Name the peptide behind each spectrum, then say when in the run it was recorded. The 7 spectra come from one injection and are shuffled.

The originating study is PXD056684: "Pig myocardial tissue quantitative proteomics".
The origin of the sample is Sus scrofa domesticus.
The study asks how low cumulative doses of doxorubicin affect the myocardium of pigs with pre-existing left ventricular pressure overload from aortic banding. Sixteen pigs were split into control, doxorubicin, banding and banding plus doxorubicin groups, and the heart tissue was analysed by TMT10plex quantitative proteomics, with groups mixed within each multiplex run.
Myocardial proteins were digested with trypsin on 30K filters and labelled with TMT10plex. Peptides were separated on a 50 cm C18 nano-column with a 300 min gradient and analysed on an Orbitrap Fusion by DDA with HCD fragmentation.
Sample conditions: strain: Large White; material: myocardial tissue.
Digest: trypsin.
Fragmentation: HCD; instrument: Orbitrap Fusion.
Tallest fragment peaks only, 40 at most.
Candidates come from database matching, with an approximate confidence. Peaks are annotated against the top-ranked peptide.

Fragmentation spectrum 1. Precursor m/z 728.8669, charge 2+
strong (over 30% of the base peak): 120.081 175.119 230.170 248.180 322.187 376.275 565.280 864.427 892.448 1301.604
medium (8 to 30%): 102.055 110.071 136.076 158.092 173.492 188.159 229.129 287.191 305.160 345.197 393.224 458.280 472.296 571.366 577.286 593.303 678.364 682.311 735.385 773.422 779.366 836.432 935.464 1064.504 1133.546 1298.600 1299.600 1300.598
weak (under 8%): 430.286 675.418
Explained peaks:
- 230.17: cleaved tag
- 175.12: y1+
- 565.28: b3+
- 892.45: y8+
- 120.08: imm. F
- 864.43: b6+
- 1064.50: b8+
- 158.09: y1-NH3+
- 393.22: y3+
- 593.30: y5+
- 935.46: b7+
- 735.39: b5+
- 136.08: imm. Y
- 678.36: b4+
- 102.06: imm. E
- 229.13: y2-NH3+
- 287.19: b1+
- 779.37: y7+
- 836.43: a6+
Best match: (tmt)-GYDLGEAEFAR - 0.99
Elution time: 91.1 minutes

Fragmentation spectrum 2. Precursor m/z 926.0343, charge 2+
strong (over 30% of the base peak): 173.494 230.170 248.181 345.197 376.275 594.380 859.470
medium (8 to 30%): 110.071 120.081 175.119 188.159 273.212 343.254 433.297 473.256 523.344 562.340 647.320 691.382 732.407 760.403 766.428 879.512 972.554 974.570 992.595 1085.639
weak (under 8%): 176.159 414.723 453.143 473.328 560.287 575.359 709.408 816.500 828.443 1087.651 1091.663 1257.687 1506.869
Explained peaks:
- 230.17: cleaved tag
- 345.20: b1+
- 376.28: y1+
- 594.38: y3+
- 859.47: b6+
- 766.43: y5+
- 760.40: b5+
- 972.55: b7+
- 992.60: y7+
- 879.51: y6+
- 523.34: y2+
- 732.41: a5+
- 120.08: imm. F
- 1085.64: b8+
- 473.26: b2+
- 647.32: b4+
- 1257.69: b10+
- 560.29: b3+
- 709.41: y4+
- 1091.66: y8+
- 1506.87: y12+
Best match: (tmt)-N(deam)QSSLVLIGDAFK(tmt) - 0.99
Elution time: 214.4 minutes

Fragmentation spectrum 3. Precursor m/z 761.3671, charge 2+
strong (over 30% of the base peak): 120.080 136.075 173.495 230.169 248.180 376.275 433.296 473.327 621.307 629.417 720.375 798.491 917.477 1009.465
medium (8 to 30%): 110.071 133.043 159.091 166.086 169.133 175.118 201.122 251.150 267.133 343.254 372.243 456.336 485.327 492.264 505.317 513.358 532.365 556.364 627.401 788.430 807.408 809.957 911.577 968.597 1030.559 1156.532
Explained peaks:
- 1009.47: b7+
- 120.08: imm. F
- 230.17: cleaved tag
- 720.38: b4+
- 621.31: b3+
- 166.09: y1+
- 267.13: y2+
- 1156.53: b8+
- 492.26: b2+
- 807.41: b5+
Best match: (tmt)-FDEVSSDFVTF - 0.99
Elution time: 262.4 minutes

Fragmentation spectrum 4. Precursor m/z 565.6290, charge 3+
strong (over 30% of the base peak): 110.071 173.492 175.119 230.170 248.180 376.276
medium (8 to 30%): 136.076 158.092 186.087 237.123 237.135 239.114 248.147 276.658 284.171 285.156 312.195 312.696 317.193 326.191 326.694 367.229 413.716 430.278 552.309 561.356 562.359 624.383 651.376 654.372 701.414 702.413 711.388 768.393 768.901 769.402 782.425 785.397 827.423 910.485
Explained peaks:
- 110.07: imm. H
- 175.12: y1+
- 782.43: y8+
- 158.09: a2+
- 910.49: y9+
- 430.28: y4+
- 711.39: y7+
- 654.37: y6+
- 785.40: b7+
- 186.09: b2+
- 317.19: y3+
- 285.16: b3+
- 284.17: y5++
- 136.08: imm. Y
Best match: NAVHTYVQAGSHLAAR - 0.99
Elution time: 20.9 minutes

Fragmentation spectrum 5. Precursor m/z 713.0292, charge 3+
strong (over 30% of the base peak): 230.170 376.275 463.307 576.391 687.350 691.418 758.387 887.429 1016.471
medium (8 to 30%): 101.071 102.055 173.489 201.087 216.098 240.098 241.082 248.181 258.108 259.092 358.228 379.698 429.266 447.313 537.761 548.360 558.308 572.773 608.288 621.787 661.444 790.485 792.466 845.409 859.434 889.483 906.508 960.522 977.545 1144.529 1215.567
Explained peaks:
- 463.31: y2+
- 887.43: b6+
- 758.39: b5+
- 687.35: b4+
- 576.39: y3+
- 376.28: y1+
- 1016.47: b7+
- 691.42: y4+
- 230.17: cleaved tag
- 558.31: b3+
- 792.47: y5+
- 906.51: y6+
- 102.06: imm. E
- 1144.53: b8+
- 240.10: int. EQ-H2O
- 241.08: int. EE-H2O
- 216.10: int. QS
- 889.48: y6-NH3+
- 429.27: b2+
- 358.23: b1+
- 859.43: a6+
- 201.09: int. AE
- 259.09: int. EE
- 258.11: int. EQ
- 101.07: imm. Q
Best match: (tmt)-QAEEAEEQSNTN(deam)LSK(tmt) - 0.99
Elution time: 54.7 minutes

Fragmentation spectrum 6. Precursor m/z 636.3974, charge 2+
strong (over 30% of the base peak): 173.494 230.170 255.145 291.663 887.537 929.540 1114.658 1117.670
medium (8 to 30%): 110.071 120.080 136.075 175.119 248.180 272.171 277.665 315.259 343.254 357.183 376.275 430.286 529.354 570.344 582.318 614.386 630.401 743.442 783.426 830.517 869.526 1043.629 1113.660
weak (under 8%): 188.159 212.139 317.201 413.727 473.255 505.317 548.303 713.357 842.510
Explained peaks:
- 230.17: cleaved tag
- 887.54: b7+
- 929.54: y9+
- 255.15: y2-NH3+
- 175.12: y1+
- 343.25: b1+
- 630.40: b4+
- 272.17: y2+
- 529.35: b3+
- 315.26: a1+
- 430.29: b2+
- 743.44: y7+
- 869.53: b7-H2O+
- 830.52: b6+
- 842.51: y8+
Best match: (tmt)-LSVTVTGIPR - 0.99
Elution time: 106.9 minutes

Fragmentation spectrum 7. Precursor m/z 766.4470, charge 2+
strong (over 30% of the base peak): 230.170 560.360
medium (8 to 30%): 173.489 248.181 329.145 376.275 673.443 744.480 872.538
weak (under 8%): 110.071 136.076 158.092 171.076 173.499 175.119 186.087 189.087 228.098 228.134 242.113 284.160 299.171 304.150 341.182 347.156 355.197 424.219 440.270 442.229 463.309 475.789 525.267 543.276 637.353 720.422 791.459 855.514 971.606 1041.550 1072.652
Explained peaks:
- 560.36: y3+
- 230.17: cleaved tag
- 376.28: y1+
- 673.44: y4+
- 744.48: y5+
- 872.54: y6+
- 329.15: b4-H2O+
- 855.51: y6-NH3+
- 971.61: y7+
- 463.31: y2+
- 299.17: int. VQA
- 242.11: b3-H2O+
- 1072.65: y8+
- 442.23: b5-H2O+
- 171.08: b2-H2O+
- 543.28: b6-H2O+
- 228.13: int. VQ
- 347.16: b4+
- 189.09: b2+
Best match: TSASLTVQALPSK(tmt) - 0.99
Elution time: 78.2 minutes